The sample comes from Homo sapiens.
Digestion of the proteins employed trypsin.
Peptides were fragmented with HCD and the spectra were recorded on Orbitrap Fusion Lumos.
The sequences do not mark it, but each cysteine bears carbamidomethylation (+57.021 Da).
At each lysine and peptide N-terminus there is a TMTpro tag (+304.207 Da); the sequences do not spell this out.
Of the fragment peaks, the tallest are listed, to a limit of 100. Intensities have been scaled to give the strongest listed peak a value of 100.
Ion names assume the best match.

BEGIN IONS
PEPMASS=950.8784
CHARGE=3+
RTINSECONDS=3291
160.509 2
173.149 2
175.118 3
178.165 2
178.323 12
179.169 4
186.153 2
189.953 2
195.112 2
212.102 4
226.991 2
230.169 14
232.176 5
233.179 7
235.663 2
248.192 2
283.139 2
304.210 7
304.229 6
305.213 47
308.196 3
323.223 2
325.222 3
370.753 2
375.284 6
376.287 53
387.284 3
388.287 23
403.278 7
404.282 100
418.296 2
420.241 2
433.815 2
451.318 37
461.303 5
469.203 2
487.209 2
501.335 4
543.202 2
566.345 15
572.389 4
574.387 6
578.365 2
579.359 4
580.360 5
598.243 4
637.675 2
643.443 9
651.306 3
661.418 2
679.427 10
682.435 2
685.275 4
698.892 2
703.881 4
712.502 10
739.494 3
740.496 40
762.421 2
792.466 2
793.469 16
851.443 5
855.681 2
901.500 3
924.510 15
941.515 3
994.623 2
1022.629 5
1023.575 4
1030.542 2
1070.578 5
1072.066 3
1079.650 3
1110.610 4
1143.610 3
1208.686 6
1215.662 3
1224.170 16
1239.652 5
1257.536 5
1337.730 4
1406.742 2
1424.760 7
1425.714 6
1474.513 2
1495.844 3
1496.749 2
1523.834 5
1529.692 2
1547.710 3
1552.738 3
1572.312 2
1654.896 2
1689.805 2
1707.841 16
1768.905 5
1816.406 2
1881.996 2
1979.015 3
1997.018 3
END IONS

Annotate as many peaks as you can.
195.112 internal PP; 212.102 internal PN; 283.139 internal PNA; 305.213 whole tag; 308.196 internal PPI; 376.287 a1; 404.282 b1; 451.318 y1; 469.203 internal PNAGE; 501.335 b2; 566.345 y2; 572.389 b5 2+; 598.243 internal PNAGEE; 643.443 internal PIK; 661.418 y3-H2O; 679.427 y3; 740.496 internal PPIK; 793.469 y4; 924.510 y5; 1023.575 y6; 1070.578 y14 2+; 1110.610 y7; 1215.662 y17-NH3 2+; 1224.170 y17 2+; 1239.652 y8; 1425.714 y10; 1496.749 y11; 1707.841 y13

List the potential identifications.
VPPIKPNAGEESVMNLDK
Match confidence: 0.99

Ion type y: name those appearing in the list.
y1, y2, y3, y4, y5, y6, y7, y8, y10, y11, y13, y14 and y17.

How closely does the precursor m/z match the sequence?
The calculated m/z equals 950.8787; accordingly, the error equals -0.3 ppm.

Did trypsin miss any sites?
Zero.